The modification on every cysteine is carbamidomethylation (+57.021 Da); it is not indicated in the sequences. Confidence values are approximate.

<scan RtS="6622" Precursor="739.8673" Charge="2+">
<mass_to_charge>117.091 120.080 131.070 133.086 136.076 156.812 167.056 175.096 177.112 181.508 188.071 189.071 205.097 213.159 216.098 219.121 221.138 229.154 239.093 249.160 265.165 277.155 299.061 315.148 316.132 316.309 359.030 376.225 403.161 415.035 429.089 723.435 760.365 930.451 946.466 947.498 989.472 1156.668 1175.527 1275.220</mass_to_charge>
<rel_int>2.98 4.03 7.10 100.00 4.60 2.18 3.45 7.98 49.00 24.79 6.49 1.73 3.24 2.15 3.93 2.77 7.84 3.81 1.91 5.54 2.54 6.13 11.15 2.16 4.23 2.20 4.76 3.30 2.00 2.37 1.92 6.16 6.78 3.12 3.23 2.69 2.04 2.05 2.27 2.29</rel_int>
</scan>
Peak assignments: 205.097 [y1], 277.155 [b2], 376.225 [b3], 946.466 [b8], 315.148 [y2-H2O], 316.132 [y2-NH3], 403.161 [y3-NH3], 249.160 [a2], 136.076 [Y immonium]
Peptide candidates:
#1 YLVVNDNQISQW, more likely than not

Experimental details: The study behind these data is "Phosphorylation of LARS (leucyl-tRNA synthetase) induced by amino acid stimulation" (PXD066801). Sample: Homo sapiens. Sample details: strain: HEK293T; material: cells; genotype: overexpression of FLAG-tagged LARS; extract: anti-FLAG affinity purification, in-gel digest of LARS band. The protease used was trypsin. Spectra were acquired on Orbitrap Eclipse.